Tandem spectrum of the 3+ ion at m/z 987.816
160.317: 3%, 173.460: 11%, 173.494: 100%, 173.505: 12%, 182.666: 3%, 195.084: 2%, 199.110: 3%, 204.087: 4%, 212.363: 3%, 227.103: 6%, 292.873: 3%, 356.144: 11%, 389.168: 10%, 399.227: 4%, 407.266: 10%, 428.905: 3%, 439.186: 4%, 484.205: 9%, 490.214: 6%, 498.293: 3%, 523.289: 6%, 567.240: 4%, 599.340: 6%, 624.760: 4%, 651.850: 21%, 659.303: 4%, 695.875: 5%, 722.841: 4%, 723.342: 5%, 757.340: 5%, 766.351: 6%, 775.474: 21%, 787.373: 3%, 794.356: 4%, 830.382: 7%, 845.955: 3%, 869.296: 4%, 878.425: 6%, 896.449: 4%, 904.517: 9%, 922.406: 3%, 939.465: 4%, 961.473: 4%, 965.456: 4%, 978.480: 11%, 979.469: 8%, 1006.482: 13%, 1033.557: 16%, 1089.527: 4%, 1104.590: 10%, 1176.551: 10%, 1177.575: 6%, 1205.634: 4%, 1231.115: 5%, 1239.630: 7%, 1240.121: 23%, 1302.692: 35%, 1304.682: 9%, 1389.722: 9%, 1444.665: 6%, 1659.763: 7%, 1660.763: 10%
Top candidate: GAPEEPPKEAPPEDQSPTAEEPTGIFLK, 90%
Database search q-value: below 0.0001; Measured neutral mass: 2960.426 Da
Explained peaks: 356.144 is internal PEE, 407.266 is y3, 439.186 is internal PPED, 484.205 is b5, 523.289 is internal PPKEA, 567.240 is internal PPEDQ, 651.850 is y12++, 722.841 is b14++, 723.342 is b14++ 13C, 775.474 is y7, 830.382 is b16++, 904.517 is y8, 978.480 is y18++, 1006.482 is b10, 1033.557 is y9, 1104.590 is y10, 1205.634 is y11, 1231.115 is y23-NH3++, 1239.630 is y23++, 1302.692 is y12, 1389.722 is y13, 1444.665 is b14, 1659.763 is b16, 1660.763 is b16 13C

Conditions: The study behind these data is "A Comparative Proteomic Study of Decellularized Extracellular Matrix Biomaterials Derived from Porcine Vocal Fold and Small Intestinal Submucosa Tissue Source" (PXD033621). Source species: Sus scrofa. Experimental condition: material: vocal fold; treatment: decellularized. Cleavage enzyme: trypsin. Analysis was carried out on Orbitrap Fusion.